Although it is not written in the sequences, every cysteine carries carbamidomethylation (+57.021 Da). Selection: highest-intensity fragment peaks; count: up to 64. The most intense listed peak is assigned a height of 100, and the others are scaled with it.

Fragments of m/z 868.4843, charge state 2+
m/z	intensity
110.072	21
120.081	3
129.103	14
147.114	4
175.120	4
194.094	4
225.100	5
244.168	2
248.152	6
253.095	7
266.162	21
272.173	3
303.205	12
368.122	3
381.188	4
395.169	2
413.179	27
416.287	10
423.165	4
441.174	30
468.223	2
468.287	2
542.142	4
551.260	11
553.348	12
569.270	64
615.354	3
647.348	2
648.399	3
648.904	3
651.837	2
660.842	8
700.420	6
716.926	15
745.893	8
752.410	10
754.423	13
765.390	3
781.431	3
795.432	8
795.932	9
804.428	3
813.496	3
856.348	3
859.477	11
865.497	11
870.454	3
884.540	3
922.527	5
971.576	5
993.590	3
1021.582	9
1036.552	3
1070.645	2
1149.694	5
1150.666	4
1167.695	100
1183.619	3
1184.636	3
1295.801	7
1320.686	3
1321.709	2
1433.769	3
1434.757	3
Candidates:
  TSDHKPVSALFHIGVK (99%)
Modified residues: none; Calculated mass: 1734.9417 Da; Precursor error: +7.1 ppm; Source protein: Inositol polyphosphate 5-phosphatase OCRL (OCRL, Q01968); Residues: 521-536; Taxon: Homo sapiens
Ions assigned:
110.07 Imm-H
120.08 Imm-F
129.10 y1-H2O
147.11 y1
225.10 internal DH-CO
253.10 internal DH
266.16 internal HK
303.21 y3
381.19 internal DHK
413.18 a4
416.29 y4
423.17 b4-H2O
441.17 b4
468.22 internal SDHK
468.29 internal PVSAL
551.26 b5-H2O
553.35 y5
569.27 b5
615.35 internal PVSALF
648.40 y12^2
648.90 y12^2 isotope
651.84 b12-H2O^2
660.84 b12^2
700.42 y6
716.93 y13^2
745.89 b14^2
765.39 b7
795.43 b15^2
795.93 b15^2 isotope
813.50 y7
859.48 p-H2O^2
884.54 y8
971.58 y9
1036.55 b10
1070.65 y10
1149.69 y11-H2O
1150.67 y11-NH3
1167.70 y11
1183.62 b11
1295.80 y12
1320.69 b12
1433.77 b13

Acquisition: Sample origin: Homo sapiens. Digestion enzyme: trypsin. These are HCD spectra.